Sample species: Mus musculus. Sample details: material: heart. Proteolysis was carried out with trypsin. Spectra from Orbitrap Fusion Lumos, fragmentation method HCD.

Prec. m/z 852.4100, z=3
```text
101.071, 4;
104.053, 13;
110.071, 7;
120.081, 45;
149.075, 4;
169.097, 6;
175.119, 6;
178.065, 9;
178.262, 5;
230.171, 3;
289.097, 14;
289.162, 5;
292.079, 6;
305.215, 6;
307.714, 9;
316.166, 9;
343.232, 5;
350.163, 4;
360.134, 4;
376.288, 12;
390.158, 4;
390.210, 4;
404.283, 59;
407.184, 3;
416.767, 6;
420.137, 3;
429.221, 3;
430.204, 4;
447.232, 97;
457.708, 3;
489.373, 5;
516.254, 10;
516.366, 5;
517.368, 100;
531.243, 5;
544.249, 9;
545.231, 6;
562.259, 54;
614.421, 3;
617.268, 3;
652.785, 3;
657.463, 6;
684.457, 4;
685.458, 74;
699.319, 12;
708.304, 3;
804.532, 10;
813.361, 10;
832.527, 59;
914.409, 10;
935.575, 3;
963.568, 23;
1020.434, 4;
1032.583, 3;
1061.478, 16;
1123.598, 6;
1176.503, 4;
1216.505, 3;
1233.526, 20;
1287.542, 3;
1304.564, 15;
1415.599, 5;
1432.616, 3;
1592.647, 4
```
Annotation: 175.119 = y1, 289.162 = y3, 390.210 = y4, 447.232 = y5, 562.259 = y6, 699.319 = y7, 350.163 = y7^2, 813.361 = y8, 407.184 = y8^2, 914.409 = y9, 457.708 = y9^2, 1061.478 = y10, 531.243 = y10^2, 1176.503 = y11, 1233.526 = y12, 617.268 = y12^2, 1304.564 = y13, 652.785 = y13^2, 1432.616 = y14, 1592.647 = y15, 404.283 = b1, 517.368 = b2, 614.421 = b3, 685.458 = b4, 832.527 = b5, 963.568 = b6, 1123.598 = b7, 429.221 = y5-18, 430.204 = y5-17, 544.249 = y6-18, 545.231 = y6-17, 1216.505 = y12-17, 1287.542 = y13-17, 1415.599 = y14-17, 708.304 = y14-17^2, 376.288 = a1, 489.373 = a2, 657.463 = a4, 804.532 = a5, 935.575 = a6, 169.097 = int. PA, 289.097 = int. C[Carbamidomethyl]Q, 292.079 = int. MC[Carbamidomethyl], 316.166 = int. PAF, 360.134 = int. C[Carbamidomethyl]QA, 420.137 = int. MC[Carbamidomethyl]Q, 101.071 = Q immonium, 104.053 = M immonium, 110.071 = H immonium, 120.081 = F immonium, 305.215 = whole tag
Potential peptides:
- [TMTpro]-VIPAFMC[Carbamidomethyl]QAGDFTNHN[Deamidated]GTGGR, high
Modified residues: a TMTpro tag on the N-terminus, carbamidomethylation on C7 and deamidation on N16 | Matched intensity: 92% | Bond coverage: 19 of 20 | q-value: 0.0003 | Protein: Peptidyl-prolyl cis-trans isomerase F, mitochondrial (Ppif, Q99KR7) | Location: 97-117 | Organism: Mus musculus | Precursor neutral mass: 2554.208 Da | Order not shown by the fragments: none